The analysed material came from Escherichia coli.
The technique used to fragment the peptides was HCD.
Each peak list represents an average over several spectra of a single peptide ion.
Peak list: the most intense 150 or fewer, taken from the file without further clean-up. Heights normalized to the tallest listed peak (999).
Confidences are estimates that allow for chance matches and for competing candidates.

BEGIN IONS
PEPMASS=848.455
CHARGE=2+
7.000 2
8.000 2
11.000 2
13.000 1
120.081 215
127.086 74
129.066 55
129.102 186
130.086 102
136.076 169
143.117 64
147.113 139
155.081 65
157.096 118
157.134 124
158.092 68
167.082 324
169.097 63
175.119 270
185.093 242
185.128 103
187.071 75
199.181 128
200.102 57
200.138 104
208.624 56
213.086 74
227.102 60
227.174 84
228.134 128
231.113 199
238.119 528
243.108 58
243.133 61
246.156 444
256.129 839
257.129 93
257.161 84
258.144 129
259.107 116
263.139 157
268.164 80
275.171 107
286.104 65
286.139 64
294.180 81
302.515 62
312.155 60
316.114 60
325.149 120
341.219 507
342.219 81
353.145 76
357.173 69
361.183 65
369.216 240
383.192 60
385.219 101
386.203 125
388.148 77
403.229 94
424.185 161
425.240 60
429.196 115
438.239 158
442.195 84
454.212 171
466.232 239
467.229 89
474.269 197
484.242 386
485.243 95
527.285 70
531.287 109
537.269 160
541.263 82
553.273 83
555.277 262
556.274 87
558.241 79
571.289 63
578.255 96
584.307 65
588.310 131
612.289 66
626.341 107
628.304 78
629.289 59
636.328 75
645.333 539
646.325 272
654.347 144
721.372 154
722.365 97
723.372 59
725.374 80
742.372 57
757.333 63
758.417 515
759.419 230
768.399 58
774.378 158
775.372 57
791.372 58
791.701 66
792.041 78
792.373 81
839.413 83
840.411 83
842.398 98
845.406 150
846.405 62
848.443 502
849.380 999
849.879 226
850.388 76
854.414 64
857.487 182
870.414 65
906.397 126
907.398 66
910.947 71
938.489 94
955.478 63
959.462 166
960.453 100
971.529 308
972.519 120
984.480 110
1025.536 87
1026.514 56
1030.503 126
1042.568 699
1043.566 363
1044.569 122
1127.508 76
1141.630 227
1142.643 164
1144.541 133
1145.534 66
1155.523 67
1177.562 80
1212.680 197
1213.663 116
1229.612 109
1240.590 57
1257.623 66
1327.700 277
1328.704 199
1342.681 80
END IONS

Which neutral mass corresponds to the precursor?
1694.895 Da, calculated as (m/z − 1.00728) × 2.

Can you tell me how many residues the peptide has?
Length: 17 residues.

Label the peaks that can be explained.
147.113 y1 +K
275.171 y2 +Q
403.229 y3 +Q
474.269 y4 +A
588.310 y5 +N
645.333 y6 +G
758.417 y7 +L
857.487 y8 +V
971.529 y9 +N
1042.568 y10 +A
1141.630 y11 +V
1212.680 y12 +A
1327.700 y13 +D
185.093 b2 +PS
256.129 b3 +A
369.216 b4 +I
484.242 b5 +D
555.277 b6 +A
654.347 b7 +V
725.374 b8 +A
938.489 b10 +NV
129.102 y1-H2O
130.086 y1-NH3
257.161 y2-H2O
258.144 y2-NH3
385.219 y3-H2O
386.203 y3-NH3
571.289 y5-NH3
628.304 y6-NH3
1025.536 y10-NH3
167.082 b2-H2O
238.119 b3-H2O
466.232 b5-H2O
537.269 b6-H2O
636.328 b7-H2O
157.096 a2
228.134 a3
341.219 a4
527.285 a6
157.134 internal AI-CO
185.128 internal AI
187.071 internal DA
200.102 internal AQ
243.108 internal GNA
257.129 internal QQ
286.139 internal DAV
357.173 internal DAVA
342.219 a4 M+1
467.229 b5-H2O M+1
485.243 b5 M+1
556.274 b6 M+1
759.419 y7 M+1
972.519 y9 M+1
1043.566 y10 M+1
1044.569 y10 M+2
1142.643 y11 M+1
1213.663 y12 M+1
1328.704 y13 M+1

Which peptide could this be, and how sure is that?
PSAIDAVANVLGNAQQK
Reliability: almost certain, 99%

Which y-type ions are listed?
y1, y2, y3, y4, y5, y6, y7, y8, y9, y10, y11, y12 and y13.

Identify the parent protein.
Putative transport protein YidE (yidE, P60872), residues 349 to 365.

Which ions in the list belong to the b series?
b2, b3, b4, b5, b6, b7, b8 and b10.